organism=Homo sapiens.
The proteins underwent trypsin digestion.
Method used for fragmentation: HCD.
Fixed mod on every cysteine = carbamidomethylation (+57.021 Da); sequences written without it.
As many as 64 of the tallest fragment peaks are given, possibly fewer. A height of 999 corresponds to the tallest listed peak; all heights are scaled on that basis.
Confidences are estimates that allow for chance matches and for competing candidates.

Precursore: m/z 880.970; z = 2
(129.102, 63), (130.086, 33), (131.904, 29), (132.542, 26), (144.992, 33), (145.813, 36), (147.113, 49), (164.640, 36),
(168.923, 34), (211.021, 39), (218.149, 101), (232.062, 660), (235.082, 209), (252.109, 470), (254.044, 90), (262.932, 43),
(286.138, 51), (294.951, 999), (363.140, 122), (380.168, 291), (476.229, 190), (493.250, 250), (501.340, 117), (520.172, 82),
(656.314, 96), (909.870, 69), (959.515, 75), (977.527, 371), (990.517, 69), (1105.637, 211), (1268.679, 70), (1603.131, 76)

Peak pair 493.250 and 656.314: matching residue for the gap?
Gap of 163.064 observed, consistent with residue mass 163.063 for tyrosine (Y).

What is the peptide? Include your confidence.
#1 NHQLYKPYTN[Deamidated]GIIAK (0.99)

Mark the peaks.
129.102  y(1)-H2O
130.086  y(1)-NH3
147.113  y(1)
218.149  y(2)
235.082  b(2)-NH3
252.109  b(2)
286.138  internal N[Deamidated]GI
363.140  b(3)-NH3
380.168  b(3)
476.229  b(4)-NH3
493.250  b(4)
501.340  y(5)
656.314  b(5)
959.515  y(9)-H2O
977.527  y(9)
1105.637  y(10)
1268.679  y(11)

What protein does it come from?
Glycerol-3-phosphate acyltransferase 4 (GPAT4, Q86UL3), residues 69 to 83.